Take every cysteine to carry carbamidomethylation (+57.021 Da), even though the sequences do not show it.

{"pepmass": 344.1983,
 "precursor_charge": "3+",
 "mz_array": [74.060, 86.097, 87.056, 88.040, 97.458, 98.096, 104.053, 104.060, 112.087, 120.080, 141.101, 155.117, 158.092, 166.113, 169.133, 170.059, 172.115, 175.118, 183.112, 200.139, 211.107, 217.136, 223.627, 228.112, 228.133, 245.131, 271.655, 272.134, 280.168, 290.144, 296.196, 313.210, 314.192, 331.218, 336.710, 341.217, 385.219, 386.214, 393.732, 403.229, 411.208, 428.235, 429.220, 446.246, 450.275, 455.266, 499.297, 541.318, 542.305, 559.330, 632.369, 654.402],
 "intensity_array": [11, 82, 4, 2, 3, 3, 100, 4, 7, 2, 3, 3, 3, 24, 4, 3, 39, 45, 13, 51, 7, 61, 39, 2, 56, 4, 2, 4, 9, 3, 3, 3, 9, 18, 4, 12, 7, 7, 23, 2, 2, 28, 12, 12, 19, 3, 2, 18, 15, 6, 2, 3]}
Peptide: MLNILN(deam)RR
Probability: 90%
Alternative assignments: MLNIIN(deam)RR, 10%
Modifications: deamidation on N6
Monoisotopic mass: 1029.5753 Da
Mass error: -2.2 ppm
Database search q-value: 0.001
Precursor neutral mass: 1029.573 Da
Order not fixed by the main ion series: none
Assigned peaks for the leading candidate:
86.10,L/I immonium
87.06,N immonium
104.05,M immonium
112.09,R-NH3 immonium
158.09,y1-NH3
166.11,y2^2
175.12,y1
200.14,int. LN-CO
217.14,a2
223.63,y3^2
228.13,int. LN
245.13,b2
271.66,y4-NH3^2
272.13,int. N(deam)R
280.17,y4^2
313.21,y2-H2O
314.19,y2-NH3
331.22,y2
336.71,y5^2
341.22,int. LNI
385.22,y6-NH3^2
393.73,y6^2
428.24,y3-H2O
429.22,y3-NH3
446.25,y3
450.28,y7^2
541.32,y4-H2O
542.31,y4-NH3
559.33,y4

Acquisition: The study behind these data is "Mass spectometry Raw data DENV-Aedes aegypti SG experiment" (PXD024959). The study's record names Aedes aegypti and Dengue virus. Digestion of the proteins employed trypsin.